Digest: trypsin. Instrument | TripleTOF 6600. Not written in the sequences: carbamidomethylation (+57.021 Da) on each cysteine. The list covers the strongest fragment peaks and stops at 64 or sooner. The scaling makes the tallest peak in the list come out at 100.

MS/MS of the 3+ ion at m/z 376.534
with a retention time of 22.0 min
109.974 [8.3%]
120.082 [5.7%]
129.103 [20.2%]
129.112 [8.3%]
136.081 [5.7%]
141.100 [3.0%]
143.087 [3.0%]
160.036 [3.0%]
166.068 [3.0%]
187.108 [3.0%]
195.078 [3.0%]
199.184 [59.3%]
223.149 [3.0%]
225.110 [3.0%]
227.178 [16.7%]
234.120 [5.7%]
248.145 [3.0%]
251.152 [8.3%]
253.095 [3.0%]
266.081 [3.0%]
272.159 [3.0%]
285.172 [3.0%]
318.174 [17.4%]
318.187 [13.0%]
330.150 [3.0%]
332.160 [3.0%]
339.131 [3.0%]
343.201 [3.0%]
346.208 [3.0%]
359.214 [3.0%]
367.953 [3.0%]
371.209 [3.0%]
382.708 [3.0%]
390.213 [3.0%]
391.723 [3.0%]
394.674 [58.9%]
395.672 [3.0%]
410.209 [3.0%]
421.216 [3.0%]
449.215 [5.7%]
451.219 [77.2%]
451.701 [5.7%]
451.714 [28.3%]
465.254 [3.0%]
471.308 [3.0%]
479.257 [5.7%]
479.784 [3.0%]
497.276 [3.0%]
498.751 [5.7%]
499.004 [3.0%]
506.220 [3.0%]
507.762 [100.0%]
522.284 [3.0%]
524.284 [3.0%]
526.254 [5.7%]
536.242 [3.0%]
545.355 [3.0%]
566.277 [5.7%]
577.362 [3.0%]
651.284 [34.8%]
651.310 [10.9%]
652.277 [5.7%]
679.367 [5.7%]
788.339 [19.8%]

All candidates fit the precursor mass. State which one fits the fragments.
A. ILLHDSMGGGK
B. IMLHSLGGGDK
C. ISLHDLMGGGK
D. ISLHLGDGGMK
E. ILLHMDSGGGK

(A)
Matched b and y ions stand at 11 for A, 2 for B, 6 for C, 1 for D and 7 for E.

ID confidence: 99%
Ions assigned:
318.17 y4
449.22 y5
225.11 y5 2+
536.24 y6
651.28 y7
788.34 y8
394.67 y8 2+
451.22 y9 2+
507.76 y10 2+
227.18 b2
679.37 b6
129.10 y1-H2O
187.11 y2-NH3
498.75 y10-H2O 2+
199.18 a2
251.15 int. LH
253.10 int. HD
479.26 int. LLHD
451.71 y9 2+ isotope
652.28 y7 isotope